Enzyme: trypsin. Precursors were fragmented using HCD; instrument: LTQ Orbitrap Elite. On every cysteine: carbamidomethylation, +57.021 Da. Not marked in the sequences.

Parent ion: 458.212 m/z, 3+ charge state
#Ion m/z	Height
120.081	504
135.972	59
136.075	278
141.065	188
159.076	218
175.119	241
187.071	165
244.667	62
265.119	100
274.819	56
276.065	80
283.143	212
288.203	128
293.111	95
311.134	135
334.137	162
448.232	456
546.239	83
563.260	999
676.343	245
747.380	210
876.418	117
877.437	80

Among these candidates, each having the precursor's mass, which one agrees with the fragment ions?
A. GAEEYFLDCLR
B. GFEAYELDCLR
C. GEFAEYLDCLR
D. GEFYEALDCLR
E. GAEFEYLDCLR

It is D, GEFYEALDCLR. How many b and y ions match? 5 for A, 6 for B, 7 for C, 9 for D and 5 for E.

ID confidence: 99%
Peak annotations:
m/z 120.081: imm. F
m/z 136.075: imm. Y
m/z 159.076: a2
m/z 175.119: y1
m/z 187.071: b2
m/z 265.119: int(YE-CO)
m/z 276.065: int(DC)
m/z 288.203: y2
m/z 293.111: int(YE)
m/z 334.137: b3
m/z 448.232: y3
m/z 546.239: y4-NH3
m/z 563.260: y4
m/z 676.343: y5
m/z 747.380: y6
m/z 876.418: y7